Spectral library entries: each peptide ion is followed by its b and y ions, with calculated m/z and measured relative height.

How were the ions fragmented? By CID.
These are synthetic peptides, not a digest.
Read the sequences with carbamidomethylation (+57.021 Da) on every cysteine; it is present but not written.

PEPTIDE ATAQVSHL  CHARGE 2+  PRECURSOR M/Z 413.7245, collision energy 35
173.092	33	b2
228.134	33	y4²⁺
244.129	4	b3
269.161	18	y2
327.682	47	y6²⁺
348.177	11	b7²⁺
356.193	44	y3
372.188	16	b4
378.206	16	y7²⁺
455.261	44	y4
471.256	20	b5
558.288	9	b6
583.320	36	y5
654.357	100	y6
695.347	11	b7
755.405	2	y7

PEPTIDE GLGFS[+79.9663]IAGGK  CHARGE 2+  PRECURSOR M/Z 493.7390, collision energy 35
171.113	20	b2
204.134	2	y2
228.134	7	b3
261.156	16	y3
332.193	14	y4
375.203	7	b4
380.175	3	y7²⁺
408.686	43	y8²⁺
445.277	100	y5
465.228	12	y9²⁺
612.275	24	y6
655.285	1	b6
726.322	6	b7
759.344	13	y7
816.365	86	y8
840.365	1	b9

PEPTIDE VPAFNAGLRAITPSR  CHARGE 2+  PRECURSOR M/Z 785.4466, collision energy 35
262.151	7	y2
268.166	11	b3
359.204	62	y3
400.741	14	y7²⁺
415.234	7	b4
457.283	4	y8²⁺
460.251	50	y4
463.764	1	b9²⁺
485.793	9	y9²⁺
499.283	7	b10²⁺
521.312	16	y10²⁺
529.277	15	b5
555.825	15	b11²⁺
573.336	27	y5
578.333	11	y11²⁺
600.314	21	b6
606.348	3	b12²⁺
644.373	100	y6
651.867	23	y12²⁺
654.875	15	b13²⁺
657.336	8	b7
687.386	41	y13²⁺
698.391	7	b14²⁺
735.912	77	y14²⁺
770.420	36	b8
800.474	4	y7
913.558	5	y8
926.521	48	b9
970.579	13	y9
997.558	20	b10
1041.616	9	y10
1110.642	63	b11
1155.659	5	y11
1211.690	96	b12
1302.728	1	y12
1308.742	2	b13
1373.765	2	y13
1395.774	55	b14

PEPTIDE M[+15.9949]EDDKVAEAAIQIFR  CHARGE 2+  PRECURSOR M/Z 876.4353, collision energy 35
277.085	1	b2
322.187	2	y2
392.112	5	b3
435.271	6	y3
503.213	1	b9²⁺
507.139	12	b4
559.322	1	y10²⁺
563.330	19	y4
623.369	8	y11²⁺
635.234	9	b5
676.414	15	y5
680.883	15	y12²⁺
715.845	1	b13²⁺
734.303	20	b6
738.396	9	y13²⁺
747.451	23	y6
789.379	2	b14²⁺
802.918	1	y14²⁺
805.340	10	b7
818.488	38	y7
934.382	9	b8
947.531	30	y8
1005.419	8	b9
1018.568	100	y9
1076.456	3	b10
1117.636	50	y10
1189.541	9	b11
1245.731	14	y11
1317.599	3	b12
1360.758	8	y12
1430.683	2	b13
1475.785	2	y13
1577.752	3	b14
1604.828	2	y14

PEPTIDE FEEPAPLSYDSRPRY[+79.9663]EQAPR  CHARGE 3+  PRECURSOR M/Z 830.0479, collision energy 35
277.118	5	b2
406.161	4	b3
471.267	1	y4
548.750	4	y8²⁺
574.251	3	b5
670.317	11	y10²⁺
671.304	9	b6
696.825	1	b12²⁺
727.830	2	y11²⁺
745.352	1	b13²⁺
784.388	2	b7
809.362	4	y12²⁺
852.878	9	y13²⁺
909.420	7	y14²⁺
957.947	46	y15²⁺
993.465	16	y16²⁺
1009.438	2	b16²⁺
1034.483	2	b9
1041.991	100	y17²⁺
1106.513	15	y18²⁺
1108.986	2	b18²⁺
1149.510	2	b10
1171.034	2	y19²⁺

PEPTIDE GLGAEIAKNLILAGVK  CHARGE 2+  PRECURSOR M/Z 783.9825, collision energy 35
228.134	4	b3
246.181	4	y2
299.171	9	b4
303.203	26	y3
370.719	6	b8²⁺
374.240	36	y4
414.271	10	y8²⁺
428.214	17	b5
478.319	2	y9²⁺
484.282	9	b10²⁺
487.324	60	y5
513.837	24	y10²⁺
541.298	21	b6
570.379	12	y11²⁺
597.366	11	b12²⁺
600.408	45	y6
612.335	16	b7
634.900	10	y12²⁺
661.396	18	b14²⁺
670.419	26	y13²⁺
698.930	91	y14²⁺
710.930	8	b15²⁺
713.492	69	y7
740.430	20	b8
755.472	53	y15²⁺
854.473	30	b9
955.630	54	y9
967.557	30	b10
1026.667	100	y10
1080.641	42	b11
1139.751	54	y11
1193.725	48	b12
1264.762	29	b13
1268.794	13	y12
1321.784	9	b14
1396.852	1	y14
1420.852	29	b15

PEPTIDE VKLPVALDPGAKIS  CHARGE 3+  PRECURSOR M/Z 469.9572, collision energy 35
171.131	1	b3²⁺
219.134	3	y2
228.171	8	b2
286.674	82	y6²⁺
304.710	1	b6²⁺
341.255	6	b3
344.187	18	y7²⁺
347.229	6	y3
361.252	13	b7²⁺
400.729	6	y8²⁺
418.266	11	y4
418.766	100	b8²⁺
436.248	3	y9²⁺
438.307	8	b4
475.287	3	y5
485.782	1	y10²⁺
495.803	1	b10²⁺
531.321	3	b11²⁺
534.308	5	y11²⁺
537.376	5	b5
572.340	56	y6
590.850	17	y12²⁺
595.369	20	b12²⁺
608.413	10	b6
651.911	28	b13²⁺
654.898	4	y13²⁺
687.367	9	y7
721.497	8	b7
800.451	1	y8
836.524	24	b8

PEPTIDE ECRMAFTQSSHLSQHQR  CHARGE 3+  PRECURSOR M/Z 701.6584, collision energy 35
223.594	5	b3²⁺
284.651	2	y4²⁺
303.178	14	y2
328.167	7	y5²⁺
384.709	5	y6²⁺
398.167	5	b6²⁺
440.236	21	y3
446.182	7	b3
448.691	5	b7²⁺
453.239	17	y7²⁺
496.755	10	y8²⁺
512.721	17	b8²⁺
540.271	14	y9²⁺
556.237	14	b9²⁺
568.295	17	y4
577.222	2	b4
599.753	7	b10²⁺
604.300	10	y10²⁺
648.259	17	b5
654.824	36	y11²⁺
655.327	100	y5
668.282	36	b11²⁺
724.824	26	b12²⁺
728.358	7	y12²⁺
763.877	2	y13²⁺
768.411	57	y6
795.328	7	b6
829.397	12	y14²⁺
832.369	14	b14²⁺
896.375	7	b7
900.899	10	b15²⁺
905.470	21	y7
907.447	5	y15²⁺
964.928	10	b16²⁺
987.463	2	y16²⁺
992.502	10	y8
1024.434	24	b8
1079.534	5	y9
1111.466	5	b9
1198.498	14	b10

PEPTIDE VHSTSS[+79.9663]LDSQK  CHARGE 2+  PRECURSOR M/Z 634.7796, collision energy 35
237.135	20	b2
275.171	1	y2
324.167	4	b3
362.203	11	y3
425.214	2	b4
473.200	1	y8²⁺
477.230	5	y4
512.246	2	b5
561.727	3	b10²⁺
585.245	100	y10²⁺
590.314	5	y5
757.313	1	y6
792.329	2	b7
844.345	2	y7
907.356	7	b8
945.392	5	y8
1032.425	29	y9
1122.446	1	b10

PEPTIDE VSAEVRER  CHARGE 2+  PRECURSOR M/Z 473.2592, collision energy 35
175.119	77	y1
187.108	13	b2
258.145	3	b3
280.169	100	y4²⁺
304.162	18	y2
321.682	2	b6²⁺
344.690	4	y5²⁺
380.209	38	y6²⁺
386.203	9	b7²⁺
387.187	22	b4
423.725	74	y7²⁺
460.263	20	y3
486.256	8	b5
559.331	24	y4
642.357	16	b6
688.374	6	y5
759.411	12	y6
771.400	63	b7
846.443	4	y7

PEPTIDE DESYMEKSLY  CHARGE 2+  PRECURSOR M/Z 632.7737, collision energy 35
182.081	14	y1
245.077	14	b2
295.165	7	y2
332.109	6	b3
382.197	5	y3
442.179	2	b7²⁺
467.223	3	y7²⁺
485.695	14	b8²⁺
495.172	23	b4
510.292	21	y4
542.237	39	b9²⁺
626.213	1	b5
639.335	10	y5
755.255	11	b6
770.375	28	y6
883.350	7	b7
933.439	12	y7
970.382	15	b8
1020.471	23	y8
1083.466	100	b9